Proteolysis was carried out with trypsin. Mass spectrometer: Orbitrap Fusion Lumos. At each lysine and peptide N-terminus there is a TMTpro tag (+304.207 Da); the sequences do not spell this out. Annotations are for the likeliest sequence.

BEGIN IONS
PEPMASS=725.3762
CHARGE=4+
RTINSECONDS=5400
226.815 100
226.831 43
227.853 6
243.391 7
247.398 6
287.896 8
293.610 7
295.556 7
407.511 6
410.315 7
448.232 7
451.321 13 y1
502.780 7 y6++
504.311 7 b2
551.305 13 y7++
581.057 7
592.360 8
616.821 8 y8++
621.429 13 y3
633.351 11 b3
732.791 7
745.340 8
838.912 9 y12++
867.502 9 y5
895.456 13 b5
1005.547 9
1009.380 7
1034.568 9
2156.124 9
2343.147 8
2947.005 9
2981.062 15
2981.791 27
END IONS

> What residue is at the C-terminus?
K (lysine).

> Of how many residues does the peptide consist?
20 residues long.

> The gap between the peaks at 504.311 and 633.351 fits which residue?
The separation is 129.040, consistent with glutamate (E) at residue mass 129.043.

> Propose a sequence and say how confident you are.
  AQEFDTILSDIEMPHMN(deam)GLK 98%

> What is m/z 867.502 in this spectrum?
m/z 867.502 is y5: the last 5 residues (MNGLK), charge 1+.